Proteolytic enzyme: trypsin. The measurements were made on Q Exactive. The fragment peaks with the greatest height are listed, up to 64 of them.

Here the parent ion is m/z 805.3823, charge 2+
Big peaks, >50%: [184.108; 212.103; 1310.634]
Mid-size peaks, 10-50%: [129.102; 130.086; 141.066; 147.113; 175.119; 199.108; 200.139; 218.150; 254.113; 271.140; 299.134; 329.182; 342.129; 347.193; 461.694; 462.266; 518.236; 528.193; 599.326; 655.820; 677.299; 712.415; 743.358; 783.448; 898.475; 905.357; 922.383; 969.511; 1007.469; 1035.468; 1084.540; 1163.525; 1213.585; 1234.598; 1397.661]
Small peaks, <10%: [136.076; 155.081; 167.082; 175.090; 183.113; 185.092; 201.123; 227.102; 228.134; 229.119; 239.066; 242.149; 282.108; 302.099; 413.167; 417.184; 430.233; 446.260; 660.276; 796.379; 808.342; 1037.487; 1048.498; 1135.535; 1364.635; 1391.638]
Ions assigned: 147.113: y1, 218.150: y2, 347.193: y3, 446.260: y4, 677.299: b5, 808.342: b6, 922.383: b7, 461.694: b7(2+), 1035.468: b8, 518.236: b8(2+), 1163.525: b9, 1391.638: b11, 129.102: y1-18, 130.086: y1-17, 200.139: y2-18, 201.123: y2-17, 329.182: y3-18, 660.276: b5-17, 905.357: b7-17, 1007.469: a8, 1135.535: a9, 796.379: p-17(2+), 136.076: imm Y
Match: QNRYDMNIQVEAK with an M+1 precursor
Match confidence: 85%
Runners-up: something unlisted (prob. 15%)
Modifications: none
Theoretical neutral mass: 1607.7726 Da
Stretches of unproven order: Q1-D5